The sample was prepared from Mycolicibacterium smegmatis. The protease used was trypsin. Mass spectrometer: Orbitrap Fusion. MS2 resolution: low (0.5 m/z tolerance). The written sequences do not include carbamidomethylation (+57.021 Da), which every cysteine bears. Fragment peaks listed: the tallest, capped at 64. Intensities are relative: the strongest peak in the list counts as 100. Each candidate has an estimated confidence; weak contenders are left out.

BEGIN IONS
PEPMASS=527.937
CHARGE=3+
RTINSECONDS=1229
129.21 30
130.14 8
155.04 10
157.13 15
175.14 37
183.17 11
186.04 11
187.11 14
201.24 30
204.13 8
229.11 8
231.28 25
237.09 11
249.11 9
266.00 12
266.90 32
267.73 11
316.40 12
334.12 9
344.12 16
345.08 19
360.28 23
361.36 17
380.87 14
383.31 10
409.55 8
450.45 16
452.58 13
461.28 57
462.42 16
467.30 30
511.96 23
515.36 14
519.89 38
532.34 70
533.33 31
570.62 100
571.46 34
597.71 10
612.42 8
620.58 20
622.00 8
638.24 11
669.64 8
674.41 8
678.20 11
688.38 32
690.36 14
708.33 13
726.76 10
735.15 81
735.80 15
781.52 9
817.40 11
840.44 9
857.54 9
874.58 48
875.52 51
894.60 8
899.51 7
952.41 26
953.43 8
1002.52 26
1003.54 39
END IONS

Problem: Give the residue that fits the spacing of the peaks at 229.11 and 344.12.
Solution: The match is aspartate (D): gap 115.01, residue mass 115.03.

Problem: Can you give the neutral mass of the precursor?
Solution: Neutral mass: 1580.789 Da; formula: (m/z − 1.00728) × 3.

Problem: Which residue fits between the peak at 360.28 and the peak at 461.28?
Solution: For a gap of 101.00, the match is threonine (T), with residue mass 101.05.

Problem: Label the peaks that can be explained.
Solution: 157.13: y_1-H2O; 175.14: y_1; 201.24: a_2; 229.11: b_2; 231.28: y_4^2; 266.90: y_5^2; 316.40: y_6^2; 344.12: b_3; 360.28: y_3; 380.87: y_11^3; 383.31: b_7^2; 409.55: y_8^2; 461.28: y_4; 462.42: y_4 iso1; 467.30: b_9-H2O^2; 532.34: y_5; 533.33: y_5 iso1; 570.62: y_11^2; 688.38: y_7; 690.36: b_6-H2O; 708.33: b_6; 735.15: y_14^2; 817.40: y_8; 874.58: y_9; 1002.52: y_10

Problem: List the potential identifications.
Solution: IDDVHQGEGVATGKR
Reliability: 99%

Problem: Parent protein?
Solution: Cysteine--tRNA ligase (cysS, A0R558), residues 173 to 187.

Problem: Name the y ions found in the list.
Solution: y1, y3, y4, y5, y6, y7, y8, y9, y10, y11 and y14.

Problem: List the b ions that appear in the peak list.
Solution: b2, b3, b6 and b7.